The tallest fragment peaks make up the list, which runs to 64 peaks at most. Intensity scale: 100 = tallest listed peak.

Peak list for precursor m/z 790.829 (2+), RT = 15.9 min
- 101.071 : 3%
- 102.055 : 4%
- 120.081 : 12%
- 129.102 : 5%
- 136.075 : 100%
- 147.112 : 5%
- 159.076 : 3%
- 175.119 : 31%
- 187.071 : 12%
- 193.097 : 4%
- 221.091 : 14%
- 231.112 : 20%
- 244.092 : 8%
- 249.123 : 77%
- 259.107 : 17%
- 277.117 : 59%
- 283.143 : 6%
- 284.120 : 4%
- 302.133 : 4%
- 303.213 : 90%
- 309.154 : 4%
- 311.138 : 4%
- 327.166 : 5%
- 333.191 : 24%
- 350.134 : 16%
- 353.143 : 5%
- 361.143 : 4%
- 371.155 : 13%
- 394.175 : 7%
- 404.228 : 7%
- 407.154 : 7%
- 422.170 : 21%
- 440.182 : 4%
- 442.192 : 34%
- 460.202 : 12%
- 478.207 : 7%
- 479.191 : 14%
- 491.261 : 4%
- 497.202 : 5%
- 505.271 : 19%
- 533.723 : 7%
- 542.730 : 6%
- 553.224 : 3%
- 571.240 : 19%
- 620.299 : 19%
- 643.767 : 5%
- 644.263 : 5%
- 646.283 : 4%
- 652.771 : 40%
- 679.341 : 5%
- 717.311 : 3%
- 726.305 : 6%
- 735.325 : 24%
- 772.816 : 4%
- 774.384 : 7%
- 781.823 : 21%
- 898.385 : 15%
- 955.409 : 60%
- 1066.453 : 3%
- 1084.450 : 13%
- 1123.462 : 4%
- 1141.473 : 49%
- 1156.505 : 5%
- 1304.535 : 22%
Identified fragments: 175.12 (y1 +R), 303.21 (y2 +K), 505.27 (y4 +SD), 620.30 (y5 +D), 735.33 (y6 +D), 898.39 (y7 +Y), 955.41 (y8 +G), 478.21 (y8++), 1084.45 (y9 +E), 542.73 (y9++), 1141.47 (y10 +G), 571.24 (y10++), 1304.54 (y11 +Y), 652.77 (y11++), 726.31 (y12++ +F), 277.12 (b2 +EF), 440.18 (b3 +Y), 497.20 (b4 +G), 717.31 (y6-H2O), 533.72 (y9-H2O++), 1123.46 (y10-H2O), 643.77 (y11-H2O++), 644.26 (y11-NH3++), 259.11 (b2-H2O), 422.17 (b3-H2O), 479.19 (b4-H2O), 102.06 (a1), 249.12 (a2), 781.82 (parent-H2O++), 159.08 (internal GE-CO), 187.07 (internal GE), 193.10 (internal YG-CO), 221.09 (internal YG), 244.09 (internal GEG), 283.14 (internal FY-CO), 311.14 (internal FY), 350.13 (internal YGE), 407.15 (internal YGEG), 120.08 (imm(F)), 136.08 (imm(Y))
Likeliest peptide: EFYGEGYDDSDKR
Estimated probability: 0.99
Chemical formula: C68H93N17O27 | Calculated mass: 1579.6427 Da | Matched intensity: 82% | Backbone bonds with an ion: 11 of 12 | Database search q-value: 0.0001 | Neutral mass: 1579.643 Da

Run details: Organism: Arabidopsis thaliana. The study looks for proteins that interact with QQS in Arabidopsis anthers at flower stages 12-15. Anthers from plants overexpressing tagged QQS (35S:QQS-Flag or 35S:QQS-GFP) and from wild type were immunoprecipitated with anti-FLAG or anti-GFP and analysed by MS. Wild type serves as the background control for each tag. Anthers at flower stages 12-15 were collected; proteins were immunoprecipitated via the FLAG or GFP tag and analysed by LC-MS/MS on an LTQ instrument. Experimental condition: material: anthers; time: flower stage 12-15; genotype: wild type; extract: anti-FLAG immunoprecipitation. The protease used was trypsin. The measurements used LTQ as the mass spectrometer and HCD for fragmentation.